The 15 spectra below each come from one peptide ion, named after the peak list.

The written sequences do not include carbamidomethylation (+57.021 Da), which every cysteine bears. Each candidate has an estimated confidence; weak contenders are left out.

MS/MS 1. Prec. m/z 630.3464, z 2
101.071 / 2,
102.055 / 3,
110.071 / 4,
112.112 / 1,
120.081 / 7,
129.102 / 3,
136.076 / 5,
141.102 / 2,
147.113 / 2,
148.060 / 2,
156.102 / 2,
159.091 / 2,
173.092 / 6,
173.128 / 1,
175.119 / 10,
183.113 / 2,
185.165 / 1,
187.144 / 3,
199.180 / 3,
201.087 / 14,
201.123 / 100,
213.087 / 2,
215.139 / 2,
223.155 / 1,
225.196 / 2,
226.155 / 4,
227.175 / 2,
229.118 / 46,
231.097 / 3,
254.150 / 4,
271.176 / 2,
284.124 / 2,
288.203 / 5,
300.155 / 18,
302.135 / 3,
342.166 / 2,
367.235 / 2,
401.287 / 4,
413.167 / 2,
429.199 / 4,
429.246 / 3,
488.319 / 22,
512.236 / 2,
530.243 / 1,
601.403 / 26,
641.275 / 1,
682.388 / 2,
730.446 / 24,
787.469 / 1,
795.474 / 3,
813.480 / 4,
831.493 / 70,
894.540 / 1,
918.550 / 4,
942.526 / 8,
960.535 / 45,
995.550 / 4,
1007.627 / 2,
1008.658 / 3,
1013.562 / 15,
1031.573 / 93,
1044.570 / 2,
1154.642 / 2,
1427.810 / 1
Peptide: DIAETEISLLR (prob. 0.99)
Calculated mass: 1258.6769 Da | Explained intensity: 86% | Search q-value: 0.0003
Peak labels: {"y1 +R": 175.119, "y2 +L": 288.203, "y3 +L": 401.287, "y4 +S": 488.319, "y5 +I": 601.403, "y6 +E": 730.446, "y7 +T": 831.493, "y8 +E": 960.535, "y9 +A": 1031.573, "b2 +DI": 229.118, "b3 +A": 300.155, "b4 +E": 429.199, "b5 +T": 530.243, "y2-17": 271.176, "y7-18": 813.480, "y8-18": 942.526, "y9-18": 1013.562, "b5-18": 512.236, "b6-18": 641.275, "a2": 201.123, "internal AE-28": 173.092, "internal LL-28": 199.180, "internal AE": 201.087, "internal ET-18": 213.087, "internal LL": 227.175, "internal ET": 231.097, "internal AET-18": 284.124, "internal AET": 302.135, "imm. E": 102.055}

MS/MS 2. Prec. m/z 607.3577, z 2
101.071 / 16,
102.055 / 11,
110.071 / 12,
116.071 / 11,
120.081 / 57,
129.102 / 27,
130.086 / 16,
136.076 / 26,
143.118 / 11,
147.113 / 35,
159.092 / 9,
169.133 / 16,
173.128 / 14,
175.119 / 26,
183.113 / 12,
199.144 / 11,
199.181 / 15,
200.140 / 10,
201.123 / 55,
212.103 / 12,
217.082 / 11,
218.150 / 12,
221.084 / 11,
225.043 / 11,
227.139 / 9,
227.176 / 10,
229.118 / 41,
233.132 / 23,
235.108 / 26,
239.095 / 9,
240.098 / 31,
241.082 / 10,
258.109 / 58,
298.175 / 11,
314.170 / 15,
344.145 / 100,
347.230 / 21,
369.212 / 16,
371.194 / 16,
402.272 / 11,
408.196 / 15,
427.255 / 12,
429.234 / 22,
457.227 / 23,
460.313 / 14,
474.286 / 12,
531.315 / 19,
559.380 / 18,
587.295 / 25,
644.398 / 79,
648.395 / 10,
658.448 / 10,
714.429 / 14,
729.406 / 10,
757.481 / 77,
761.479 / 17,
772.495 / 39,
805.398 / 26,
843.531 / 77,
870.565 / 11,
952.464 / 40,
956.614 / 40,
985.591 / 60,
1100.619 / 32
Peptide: LDDLILEAIAK (prob. 0.99)
Calculated mass: 1212.6966 Da | Explained intensity: 43% | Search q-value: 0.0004
Peak labels: {"y1 +K": 147.113, "y2 +A": 218.150, "y4 +AI": 402.272, "y5 +E": 531.315, "y6 +L": 644.398, "y7 +I": 757.481, "y8 +L": 870.565, "y9 +D": 985.591, "y10 +D": 1100.619, "b2 +LD": 229.118, "b3 +D": 344.145, "b4 +L": 457.227, "y1-18": 129.102, "y1-17": 130.086, "y2-18": 200.140, "a2": 201.123, "a4": 429.234, "internal LEA": 314.170, "internal ILEA": 427.255, "imm. E": 102.055}

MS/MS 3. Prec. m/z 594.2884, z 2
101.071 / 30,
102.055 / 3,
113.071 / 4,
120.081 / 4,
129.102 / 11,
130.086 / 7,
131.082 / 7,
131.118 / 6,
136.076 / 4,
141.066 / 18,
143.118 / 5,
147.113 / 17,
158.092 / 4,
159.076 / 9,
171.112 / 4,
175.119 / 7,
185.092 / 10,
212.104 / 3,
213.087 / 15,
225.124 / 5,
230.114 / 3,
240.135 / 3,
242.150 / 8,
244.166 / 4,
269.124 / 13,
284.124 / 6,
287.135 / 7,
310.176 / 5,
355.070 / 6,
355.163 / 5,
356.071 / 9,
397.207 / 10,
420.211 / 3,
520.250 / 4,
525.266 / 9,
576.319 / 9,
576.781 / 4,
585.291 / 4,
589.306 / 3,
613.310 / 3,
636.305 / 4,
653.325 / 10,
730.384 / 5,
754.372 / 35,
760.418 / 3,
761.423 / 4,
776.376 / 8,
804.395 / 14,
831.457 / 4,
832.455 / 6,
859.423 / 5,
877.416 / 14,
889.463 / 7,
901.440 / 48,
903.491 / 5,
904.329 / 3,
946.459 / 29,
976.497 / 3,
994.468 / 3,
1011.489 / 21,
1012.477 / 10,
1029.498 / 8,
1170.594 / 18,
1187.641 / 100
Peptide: GTQFTQQSYK (prob. 0.99)
Calculated mass: 1186.5619 Da | Explained intensity: 44% | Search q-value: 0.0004
Peak labels: {"y1 +K": 147.113, "y2 +Y": 310.176, "y3 +S": 397.207, "y4 +Q": 525.266, "y5 +Q": 653.325, "y6 +T": 754.372, "y7 +F": 901.440, "y8 +Q": 1029.498, "b2 +GT": 159.076, "b3 +Q": 287.135, "y1-18": 129.102, "y1-17": 130.086, "y5-17": 636.305, "y8-18": 1011.489, "y8-17": 1012.477, "b2-18": 141.066, "b3-18": 269.124, "a2": 131.082, "imm. Q": 101.071, "imm. F": 120.081, "imm. Y": 136.076}

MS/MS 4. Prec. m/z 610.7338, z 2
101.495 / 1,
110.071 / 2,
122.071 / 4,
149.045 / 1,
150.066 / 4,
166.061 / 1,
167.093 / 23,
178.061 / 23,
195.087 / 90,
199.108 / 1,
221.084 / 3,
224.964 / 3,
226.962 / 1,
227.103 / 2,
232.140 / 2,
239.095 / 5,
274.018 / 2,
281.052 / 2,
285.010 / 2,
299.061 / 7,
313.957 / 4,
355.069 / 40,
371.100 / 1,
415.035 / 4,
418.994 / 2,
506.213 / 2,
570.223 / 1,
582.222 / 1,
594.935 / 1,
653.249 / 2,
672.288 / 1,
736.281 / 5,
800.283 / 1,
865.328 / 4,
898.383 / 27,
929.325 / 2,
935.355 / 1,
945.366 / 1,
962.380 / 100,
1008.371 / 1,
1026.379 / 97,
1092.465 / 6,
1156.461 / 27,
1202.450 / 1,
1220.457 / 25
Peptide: GHPEM(ox)M(ox)NCGR (prob. 0.99)
Calculated mass: 1219.4532 Da | Explained intensity: 67% | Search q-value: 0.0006
Peak labels: {"y2 +GR": 232.140, "y4 +NC": 506.213, "y5 +M(ox)": 653.249, "y6 +M(ox)": 800.283, "y7 +E": 929.325, "y8 +P": 1026.379, "y9(2+) +H": 582.222, "b2 +GH": 195.087, "y6-64": 736.281, "y7-64": 865.328, "y8-64": 962.380, "y8-18": 1008.371, "a2": 167.093, "precursor": 1220.457, "internal PE-28": 199.108, "internal PE": 227.103, "imm. H": 110.071}

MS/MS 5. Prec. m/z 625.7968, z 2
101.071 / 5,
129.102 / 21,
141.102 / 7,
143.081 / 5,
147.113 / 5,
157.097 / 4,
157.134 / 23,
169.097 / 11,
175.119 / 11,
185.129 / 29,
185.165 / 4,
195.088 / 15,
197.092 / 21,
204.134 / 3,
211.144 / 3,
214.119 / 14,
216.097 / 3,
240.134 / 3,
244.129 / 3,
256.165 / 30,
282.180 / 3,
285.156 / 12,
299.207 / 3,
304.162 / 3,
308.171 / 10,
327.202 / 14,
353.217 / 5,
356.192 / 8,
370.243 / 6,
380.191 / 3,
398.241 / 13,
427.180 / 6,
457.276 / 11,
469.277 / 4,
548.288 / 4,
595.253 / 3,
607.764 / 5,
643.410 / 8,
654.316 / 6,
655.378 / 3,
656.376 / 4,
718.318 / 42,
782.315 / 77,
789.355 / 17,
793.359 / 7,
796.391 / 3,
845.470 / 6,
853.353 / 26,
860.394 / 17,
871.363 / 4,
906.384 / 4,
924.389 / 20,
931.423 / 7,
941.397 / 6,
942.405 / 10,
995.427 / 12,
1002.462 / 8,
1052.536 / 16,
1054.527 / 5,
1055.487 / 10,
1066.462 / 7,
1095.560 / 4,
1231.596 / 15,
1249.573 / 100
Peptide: ALAAAAPM(ox)ESM(ox)R (prob. 0.99)
Calculated mass: 1249.5795 Da | Explained intensity: 52% | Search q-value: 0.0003
Peak labels: {"y1 +R": 175.119, "y6": 782.315, "y7 +A": 853.353, "y7(2+)": 427.180, "y8 +A": 924.389, "y9 +A": 995.427, "y10 +A": 1066.462, "b2 +AL": 185.129, "b3 +A": 256.165, "b4 +A": 327.202, "b5 +A": 398.241, "b6 +A": 469.277, "y6-64": 718.318, "y7-64": 789.355, "y8-64": 860.394, "y8-18": 906.384, "y9-64": 931.423, "y10-64": 1002.462, "a2": 157.134, "a4": 299.207, "a5": 370.243, "internal AAA": 214.119, "internal AAP": 240.134, "internal AAAA": 285.156}

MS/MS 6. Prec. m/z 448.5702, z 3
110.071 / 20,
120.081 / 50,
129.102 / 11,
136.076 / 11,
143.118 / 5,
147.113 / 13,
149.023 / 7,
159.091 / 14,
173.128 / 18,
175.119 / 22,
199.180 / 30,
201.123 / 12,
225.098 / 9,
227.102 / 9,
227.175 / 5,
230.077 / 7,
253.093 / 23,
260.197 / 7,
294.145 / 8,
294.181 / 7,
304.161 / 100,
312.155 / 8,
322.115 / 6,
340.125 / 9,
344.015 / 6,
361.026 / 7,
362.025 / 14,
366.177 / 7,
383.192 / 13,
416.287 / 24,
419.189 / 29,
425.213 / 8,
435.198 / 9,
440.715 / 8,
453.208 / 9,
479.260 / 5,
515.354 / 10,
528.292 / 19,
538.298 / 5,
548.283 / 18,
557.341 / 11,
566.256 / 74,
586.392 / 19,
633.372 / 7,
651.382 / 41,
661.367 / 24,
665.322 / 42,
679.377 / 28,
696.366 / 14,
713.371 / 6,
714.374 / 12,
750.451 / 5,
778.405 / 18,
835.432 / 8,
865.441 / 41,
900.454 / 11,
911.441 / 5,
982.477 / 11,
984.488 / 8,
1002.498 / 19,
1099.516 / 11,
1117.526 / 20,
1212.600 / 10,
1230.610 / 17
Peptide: LIDHSIVFDER (prob. 0.99)
Calculated mass: 1342.6881 Da | Explained intensity: 68% | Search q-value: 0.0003
Peak labels: {"y1 +R": 175.119, "y2 +E": 304.161, "y3 +D": 419.189, "y4 +F": 566.256, "y5 +V": 665.322, "y6 +I": 778.405, "y7 +S": 865.441, "y8 +H": 1002.498, "y9 +D": 1117.526, "y10 +I": 1230.610, "b2 +LI": 227.175, "b4 +DH": 479.260, "b6 +SI": 679.377, "y8-18": 984.488, "y9-18": 1099.516, "y10-18": 1212.600, "b5-18": 548.283, "b6-18": 661.367, "a2": 199.180, "a6": 651.382, "internal SI-28": 173.128, "internal SI": 201.123, "internal HS": 225.098, "internal DH": 253.093, "internal DHS-18": 322.115, "internal DHS": 340.125, "internal IDH": 366.177, "internal IDHS": 453.208, "imm. H": 110.071, "imm. F": 120.081}

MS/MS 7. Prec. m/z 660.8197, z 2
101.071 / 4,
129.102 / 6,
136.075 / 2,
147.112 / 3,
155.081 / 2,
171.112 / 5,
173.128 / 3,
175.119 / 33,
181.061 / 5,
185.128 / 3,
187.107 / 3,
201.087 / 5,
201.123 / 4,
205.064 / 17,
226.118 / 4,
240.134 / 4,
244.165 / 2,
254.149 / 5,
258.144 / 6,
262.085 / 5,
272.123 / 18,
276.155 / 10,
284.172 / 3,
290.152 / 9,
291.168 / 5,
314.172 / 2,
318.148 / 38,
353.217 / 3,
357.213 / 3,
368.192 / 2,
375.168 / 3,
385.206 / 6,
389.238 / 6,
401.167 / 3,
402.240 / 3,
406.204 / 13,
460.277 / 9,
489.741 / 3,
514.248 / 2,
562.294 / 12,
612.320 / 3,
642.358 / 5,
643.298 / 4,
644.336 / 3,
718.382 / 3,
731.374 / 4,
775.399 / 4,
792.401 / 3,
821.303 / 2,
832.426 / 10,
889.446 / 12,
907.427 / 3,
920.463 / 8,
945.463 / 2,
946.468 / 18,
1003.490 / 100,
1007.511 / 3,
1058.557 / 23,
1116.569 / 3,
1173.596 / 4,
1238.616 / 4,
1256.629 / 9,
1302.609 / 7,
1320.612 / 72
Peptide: M(ox)GIGGGGGGVGVGSSR (prob. 0.99)
Calculated mass: 1319.6252 Da | Explained intensity: 51% | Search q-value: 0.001
Peak labels: {"y1 +R": 175.119, "y4 +GSS": 406.204, "y6 +GV": 562.294, "y8 +GV": 718.382, "y9 +G": 775.399, "y10 +G": 832.426, "y11 +G": 889.446, "y12 +G": 946.468, "y13 +G": 1003.490, "y14 +I": 1116.569, "y15 +G": 1173.596, "b2 +M(ox)G": 205.064, "b3 +I": 318.148, "b4 +G": 375.168, "y7-17": 644.336, "b3-64": 254.149, "b5-64": 368.192, "a3": 290.152, "internal GI": 171.112}

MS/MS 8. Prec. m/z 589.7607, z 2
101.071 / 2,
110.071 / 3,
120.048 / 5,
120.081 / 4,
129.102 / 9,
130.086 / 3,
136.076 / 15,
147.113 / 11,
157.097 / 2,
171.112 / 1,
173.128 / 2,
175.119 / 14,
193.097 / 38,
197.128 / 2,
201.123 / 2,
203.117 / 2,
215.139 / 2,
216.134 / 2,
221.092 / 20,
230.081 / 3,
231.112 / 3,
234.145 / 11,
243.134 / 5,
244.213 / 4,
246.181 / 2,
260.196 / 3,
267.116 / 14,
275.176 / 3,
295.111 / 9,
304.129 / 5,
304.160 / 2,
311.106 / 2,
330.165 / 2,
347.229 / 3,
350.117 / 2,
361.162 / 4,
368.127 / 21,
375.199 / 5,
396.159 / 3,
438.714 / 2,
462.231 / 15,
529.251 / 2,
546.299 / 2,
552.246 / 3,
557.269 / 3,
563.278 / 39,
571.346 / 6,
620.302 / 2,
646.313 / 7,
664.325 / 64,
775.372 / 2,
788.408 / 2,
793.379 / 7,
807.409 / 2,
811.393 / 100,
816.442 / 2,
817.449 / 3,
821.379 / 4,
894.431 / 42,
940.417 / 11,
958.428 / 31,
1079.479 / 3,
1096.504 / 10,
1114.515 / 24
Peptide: GYM(ox)FTTSAER (prob. 0.99)
Calculated mass: 1177.5074 Da | Explained intensity: 75% | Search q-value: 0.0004
Peak labels: {"y1 +R": 175.119, "y2 +E": 304.160, "y3 +A": 375.199, "y4 +S": 462.231, "y5 +T": 563.278, "y6 +T": 664.325, "y7 +F": 811.393, "y8 +M(ox)": 958.428, "b2 +GY": 221.092, "b3 +M(ox)": 368.127, "y6-18": 646.313, "y7-18": 793.379, "y8-64": 894.431, "y8-18": 940.417, "y9-18(2+)": 552.246, "b3-64": 304.129, "b3-18": 350.117, "a2": 193.097, "internal M(ox)F-28": 267.116, "internal M(ox)F": 295.111, "internal YM(ox)": 311.106, "internal M(ox)FT": 396.159, "imm. F": 120.081, "imm. Y": 136.076}

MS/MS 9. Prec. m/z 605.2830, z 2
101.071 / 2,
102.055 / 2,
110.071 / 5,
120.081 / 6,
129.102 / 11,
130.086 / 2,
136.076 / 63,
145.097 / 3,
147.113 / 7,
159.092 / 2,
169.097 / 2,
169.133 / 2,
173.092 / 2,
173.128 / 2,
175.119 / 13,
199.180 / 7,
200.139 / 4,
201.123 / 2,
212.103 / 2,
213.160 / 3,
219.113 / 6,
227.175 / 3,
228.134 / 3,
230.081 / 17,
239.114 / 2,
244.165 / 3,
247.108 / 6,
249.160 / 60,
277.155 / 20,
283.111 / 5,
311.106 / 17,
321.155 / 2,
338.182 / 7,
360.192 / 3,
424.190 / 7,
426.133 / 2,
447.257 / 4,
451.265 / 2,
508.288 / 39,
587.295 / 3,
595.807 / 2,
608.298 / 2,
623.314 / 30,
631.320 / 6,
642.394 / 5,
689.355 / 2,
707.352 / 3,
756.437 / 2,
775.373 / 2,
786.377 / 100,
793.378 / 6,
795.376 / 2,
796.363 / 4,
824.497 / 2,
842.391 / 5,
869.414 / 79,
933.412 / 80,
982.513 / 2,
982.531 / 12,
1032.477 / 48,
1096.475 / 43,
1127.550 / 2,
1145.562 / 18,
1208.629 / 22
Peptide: IYM(ox)YDGLYR (prob. 0.99)
Calculated mass: 1208.5536 Da | Explained intensity: 74% | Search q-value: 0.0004
Peak labels: {"y1 +R": 175.119, "y2 +Y": 338.182, "y3 +L": 451.265, "y4 +G": 508.288, "y5 +D": 623.314, "y6 +Y": 786.377, "y7 +M(ox)": 933.412, "y8 +Y": 1096.475, "b2 +IY": 277.155, "b3 +M(ox)": 424.190, "y2-17": 321.155, "y7-64": 869.414, "y8-64": 1032.477, "b3-64": 360.192, "a2": 249.160, "internal YM(ox)-28": 283.111, "internal YM(ox)": 311.106, "internal M(ox)YD": 426.133, "imm. Y": 136.076}

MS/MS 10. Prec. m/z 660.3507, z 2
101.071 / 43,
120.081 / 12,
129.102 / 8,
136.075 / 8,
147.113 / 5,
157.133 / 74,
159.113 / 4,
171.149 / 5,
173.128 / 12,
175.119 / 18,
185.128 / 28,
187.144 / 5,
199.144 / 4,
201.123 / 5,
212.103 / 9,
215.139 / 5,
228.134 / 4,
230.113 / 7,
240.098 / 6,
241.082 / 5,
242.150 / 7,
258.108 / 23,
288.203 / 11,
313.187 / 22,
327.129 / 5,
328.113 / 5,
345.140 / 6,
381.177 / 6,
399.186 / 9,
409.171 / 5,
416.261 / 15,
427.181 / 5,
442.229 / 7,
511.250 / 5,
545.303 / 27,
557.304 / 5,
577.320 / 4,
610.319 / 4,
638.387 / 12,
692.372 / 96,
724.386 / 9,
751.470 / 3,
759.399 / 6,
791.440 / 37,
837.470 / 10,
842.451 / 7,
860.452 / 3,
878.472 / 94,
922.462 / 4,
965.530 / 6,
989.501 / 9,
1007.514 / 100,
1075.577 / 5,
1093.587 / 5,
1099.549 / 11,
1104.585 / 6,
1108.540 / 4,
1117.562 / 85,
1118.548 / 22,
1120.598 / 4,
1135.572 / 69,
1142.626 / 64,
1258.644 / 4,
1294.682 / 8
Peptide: AIQESVFEQLR (prob. 0.99)
Calculated mass: 1318.6881 Da | Explained intensity: 74% | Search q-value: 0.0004
Peak labels: {"y1 +R": 175.119, "y2 +L": 288.203, "y3 +Q": 416.261, "y4 +E": 545.303, "y5 +F": 692.372, "y6 +V": 791.440, "y7 +S": 878.472, "y8 +E": 1007.514, "y9 +Q": 1135.572, "b2 +AI": 185.128, "b3 +Q": 313.187, "b4 +E": 442.229, "y8-18": 989.501, "y9-18": 1117.562, "y9-17": 1118.548, "b5-18": 511.250, "b6-18": 610.319, "a2": 157.133, "internal QE-28": 230.113, "internal QE-18": 240.098, "internal IQ": 242.150, "internal QE": 258.108, "internal QES-18": 327.129, "internal QES": 345.140, "imm. Q": 101.071, "imm. F": 120.081}

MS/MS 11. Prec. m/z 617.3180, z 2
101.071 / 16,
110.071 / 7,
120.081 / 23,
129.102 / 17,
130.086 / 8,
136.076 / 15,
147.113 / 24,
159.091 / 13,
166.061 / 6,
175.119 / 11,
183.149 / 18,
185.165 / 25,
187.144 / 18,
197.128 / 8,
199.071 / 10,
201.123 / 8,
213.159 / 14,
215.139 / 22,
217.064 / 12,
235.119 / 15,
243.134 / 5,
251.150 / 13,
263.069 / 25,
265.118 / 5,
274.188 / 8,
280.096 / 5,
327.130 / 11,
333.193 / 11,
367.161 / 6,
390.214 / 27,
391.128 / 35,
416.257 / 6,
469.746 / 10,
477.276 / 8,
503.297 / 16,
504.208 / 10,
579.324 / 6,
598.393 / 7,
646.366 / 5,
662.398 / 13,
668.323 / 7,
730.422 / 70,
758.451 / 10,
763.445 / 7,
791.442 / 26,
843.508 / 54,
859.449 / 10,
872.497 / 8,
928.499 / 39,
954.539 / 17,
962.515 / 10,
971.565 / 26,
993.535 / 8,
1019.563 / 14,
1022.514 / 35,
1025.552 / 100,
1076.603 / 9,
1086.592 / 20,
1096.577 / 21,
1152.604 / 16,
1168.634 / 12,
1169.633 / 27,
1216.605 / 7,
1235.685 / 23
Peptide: M(ox)DQLLNLGWK (prob. 0.99)
Calculated mass: 1232.6223 Da | Explained intensity: 37% | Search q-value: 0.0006
Peak labels: {"y1 +K": 147.113, "y2 +W": 333.193, "y3 +G": 390.214, "y4 +L": 503.297, "y6 +LN": 730.422, "y7 +L": 843.508, "y8 +Q": 971.565, "y9 +D": 1086.592, "b2 +M(ox)D": 263.069, "b3 +Q": 391.128, "b4 +L": 504.208, "y1-18": 129.102, "y1-17": 130.086, "y8-17": 954.539, "b2-64": 199.071, "b3-64": 327.130, "imm. Q": 101.071, "imm. W": 159.091}

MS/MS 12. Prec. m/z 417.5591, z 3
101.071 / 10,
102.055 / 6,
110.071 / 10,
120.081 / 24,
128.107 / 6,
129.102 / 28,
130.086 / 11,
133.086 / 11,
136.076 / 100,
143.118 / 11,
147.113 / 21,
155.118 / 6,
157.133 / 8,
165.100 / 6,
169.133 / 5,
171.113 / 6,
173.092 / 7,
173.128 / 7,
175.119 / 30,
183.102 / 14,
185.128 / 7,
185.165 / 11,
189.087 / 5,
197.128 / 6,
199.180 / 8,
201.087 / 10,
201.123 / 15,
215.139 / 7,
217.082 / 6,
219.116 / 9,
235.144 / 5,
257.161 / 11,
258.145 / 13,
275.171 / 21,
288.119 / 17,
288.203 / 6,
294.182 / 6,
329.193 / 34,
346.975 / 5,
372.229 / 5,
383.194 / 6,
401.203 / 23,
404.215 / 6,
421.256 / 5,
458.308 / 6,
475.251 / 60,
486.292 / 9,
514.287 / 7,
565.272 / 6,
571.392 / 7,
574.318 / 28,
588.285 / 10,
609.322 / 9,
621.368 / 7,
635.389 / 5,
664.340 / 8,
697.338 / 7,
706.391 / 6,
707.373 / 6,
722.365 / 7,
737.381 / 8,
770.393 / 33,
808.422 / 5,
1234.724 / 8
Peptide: LSEALYVAEQK (prob. 0.99)
Calculated mass: 1249.6554 Da | Explained intensity: 57% | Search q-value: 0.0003
Peak labels: {"y1 +K": 147.113, "y2 +Q": 275.171, "y3 +E": 404.215, "y4 +A": 475.251, "y5 +V": 574.318, "y6 +Y": 737.381, "b2 +LS": 201.123, "b4 +EA": 401.203, "b5 +L": 514.287, "y1-18": 129.102, "y1-17": 130.086, "y2-18": 257.161, "y2-17": 258.145, "b4-18": 383.194, "a2": 173.128, "a5": 486.292, "internal VA-28": 143.118, "internal AL-28": 157.133, "internal VA": 171.113, "internal EA-28": 173.092, "internal AL": 185.128, "internal SE-28": 189.087, "internal EA": 201.087, "internal SE": 217.082, "internal SEA": 288.119, "imm. Q": 101.071, "imm. E": 102.055, "imm. Y": 136.076}

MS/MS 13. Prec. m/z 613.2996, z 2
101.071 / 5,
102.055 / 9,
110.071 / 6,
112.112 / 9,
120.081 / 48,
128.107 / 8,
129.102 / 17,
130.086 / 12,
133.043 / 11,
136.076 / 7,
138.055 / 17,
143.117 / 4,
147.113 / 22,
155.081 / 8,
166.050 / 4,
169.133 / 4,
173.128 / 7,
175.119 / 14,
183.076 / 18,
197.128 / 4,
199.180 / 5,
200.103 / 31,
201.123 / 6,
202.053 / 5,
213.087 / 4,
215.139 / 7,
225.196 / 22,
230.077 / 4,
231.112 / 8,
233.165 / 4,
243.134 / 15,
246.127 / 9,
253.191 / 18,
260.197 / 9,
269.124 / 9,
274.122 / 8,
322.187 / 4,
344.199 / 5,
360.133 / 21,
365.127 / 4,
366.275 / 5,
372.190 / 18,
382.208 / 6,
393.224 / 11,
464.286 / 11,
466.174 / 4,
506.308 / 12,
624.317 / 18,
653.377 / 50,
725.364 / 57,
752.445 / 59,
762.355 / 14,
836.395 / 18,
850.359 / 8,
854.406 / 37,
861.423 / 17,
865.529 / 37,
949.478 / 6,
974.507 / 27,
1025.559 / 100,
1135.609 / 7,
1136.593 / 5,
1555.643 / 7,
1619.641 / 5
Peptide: (pyro)-QFLETCGFIK (prob. 0.99)
Calculated mass: 1224.5849 Da | Explained intensity: 33% | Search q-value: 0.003
Peak labels: {"y1 +K": 147.113, "y2 +I": 260.197, "y4 +GF": 464.286, "y5 +C": 624.317, "y6 +T": 725.364, "y7 +E": 854.406, "b3 +(pyro)-QFL": 372.190, "y1-18": 129.102, "y1-17": 130.086, "y7-18": 836.395, "y8-18": 949.478, "a2": 231.112, "a3": 344.199, "internal CGF": 365.127, "internal TCGF": 466.174, "imm. Q": 101.071, "imm. E": 102.055, "imm. F": 120.081, "imm. C(cam)": 133.043}

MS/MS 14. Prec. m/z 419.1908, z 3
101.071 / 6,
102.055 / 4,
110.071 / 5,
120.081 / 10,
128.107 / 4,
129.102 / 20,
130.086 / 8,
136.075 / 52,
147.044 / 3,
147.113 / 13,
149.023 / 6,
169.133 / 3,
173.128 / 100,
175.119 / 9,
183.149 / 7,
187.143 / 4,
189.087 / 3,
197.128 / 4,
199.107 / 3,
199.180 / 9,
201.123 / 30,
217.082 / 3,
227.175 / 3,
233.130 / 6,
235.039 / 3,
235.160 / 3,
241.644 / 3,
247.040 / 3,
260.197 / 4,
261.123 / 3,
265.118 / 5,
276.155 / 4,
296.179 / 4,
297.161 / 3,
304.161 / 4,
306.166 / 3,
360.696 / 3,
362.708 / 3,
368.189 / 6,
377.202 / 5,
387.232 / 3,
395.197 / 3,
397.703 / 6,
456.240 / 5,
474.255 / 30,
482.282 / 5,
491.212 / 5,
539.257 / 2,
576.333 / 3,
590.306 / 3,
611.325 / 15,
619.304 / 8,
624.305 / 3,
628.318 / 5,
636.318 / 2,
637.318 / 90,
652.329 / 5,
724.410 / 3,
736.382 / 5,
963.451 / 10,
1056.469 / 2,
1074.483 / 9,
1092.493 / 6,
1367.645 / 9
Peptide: YESSHEFQTK (prob. 0.99)
Calculated mass: 1254.5517 Da | Explained intensity: 26% | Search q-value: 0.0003
Peak labels: {"y1 +K": 147.113, "y5": 652.329, "y6(2+) +H": 395.197, "y8 +SS": 963.451, "y9 +E": 1092.493, "y1-18": 129.102, "y1-17": 130.086, "y9-18": 1074.483, "a2": 265.118, "imm. Q": 101.071, "imm. E": 102.055, "imm. H": 110.071, "imm. F": 120.081, "imm. Y": 136.075}

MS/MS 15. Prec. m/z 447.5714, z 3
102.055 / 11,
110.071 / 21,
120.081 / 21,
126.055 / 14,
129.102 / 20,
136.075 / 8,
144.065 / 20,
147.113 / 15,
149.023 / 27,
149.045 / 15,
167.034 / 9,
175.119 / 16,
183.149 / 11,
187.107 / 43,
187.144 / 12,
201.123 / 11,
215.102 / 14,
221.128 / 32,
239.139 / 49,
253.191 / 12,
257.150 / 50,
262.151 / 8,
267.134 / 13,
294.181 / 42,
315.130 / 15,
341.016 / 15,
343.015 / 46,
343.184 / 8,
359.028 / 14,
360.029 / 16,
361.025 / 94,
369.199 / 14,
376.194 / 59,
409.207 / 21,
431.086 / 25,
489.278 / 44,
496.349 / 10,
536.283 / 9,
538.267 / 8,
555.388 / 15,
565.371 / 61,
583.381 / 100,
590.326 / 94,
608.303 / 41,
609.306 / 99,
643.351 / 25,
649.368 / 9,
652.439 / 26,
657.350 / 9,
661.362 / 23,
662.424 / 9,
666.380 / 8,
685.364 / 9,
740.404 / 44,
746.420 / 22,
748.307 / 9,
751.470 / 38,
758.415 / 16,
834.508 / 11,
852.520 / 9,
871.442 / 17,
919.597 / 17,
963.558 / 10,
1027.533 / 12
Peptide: DVVGVDVVM(ox)HVR (prob. 0.90)
Calculated mass: 1339.6918 Da | Explained intensity: 9% | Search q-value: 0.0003
Peak labels: {"y1 +R": 175.119, "y5": 657.350, "y7 +DV": 871.442, "y9 +GV": 1027.533, "y9(3+)": 343.184, "b2 +DV": 215.102, "a2": 187.107, "imm. H": 110.071}

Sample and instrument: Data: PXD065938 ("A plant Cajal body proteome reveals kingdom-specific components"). The analysed material came from Nicotiana benthamiana. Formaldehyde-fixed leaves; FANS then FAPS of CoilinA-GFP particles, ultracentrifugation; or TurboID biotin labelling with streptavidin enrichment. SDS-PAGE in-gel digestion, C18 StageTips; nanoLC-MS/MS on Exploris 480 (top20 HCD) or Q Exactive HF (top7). The proteins had been digested by trypsin. Where isotope peaks gave a fragment's charge, it was converted to its singly charged m/z.